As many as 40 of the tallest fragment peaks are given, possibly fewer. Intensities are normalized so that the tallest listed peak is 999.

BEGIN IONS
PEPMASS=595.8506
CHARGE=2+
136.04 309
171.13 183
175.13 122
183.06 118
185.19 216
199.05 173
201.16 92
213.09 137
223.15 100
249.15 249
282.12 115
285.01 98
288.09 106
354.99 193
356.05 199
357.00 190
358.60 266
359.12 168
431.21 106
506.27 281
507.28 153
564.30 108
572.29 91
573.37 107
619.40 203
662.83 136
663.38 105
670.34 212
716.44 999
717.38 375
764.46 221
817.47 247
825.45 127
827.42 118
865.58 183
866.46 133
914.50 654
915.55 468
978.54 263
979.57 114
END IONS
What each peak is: y1 +R (175.13); y4 +ALF (506.27); y5 +I (619.40); y6 +P (716.44); y7 +T (817.47); y8 +P (914.50); b5 (572.29); a2 (249.15); imm. Y (136.04); y6 13C (717.38); y8 13C (915.55)
Best candidate: LYPTPIALFR
Chance of being right: 99%
Not ruled out: none
Intensity explained: 47% | Protein's organism: Trichodesmium erythraeum | Observed mass: 1189.687 Da

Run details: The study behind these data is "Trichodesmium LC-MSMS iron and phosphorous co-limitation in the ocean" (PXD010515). The sample under study is from Trichodesmium erythraeum IMS101. Recorded for this sample: strain: IMS101. The protease here was trypsin. Acquisition was done on Orbitrap Fusion. The fragment scans are low resolution (about ±0.5 m/z).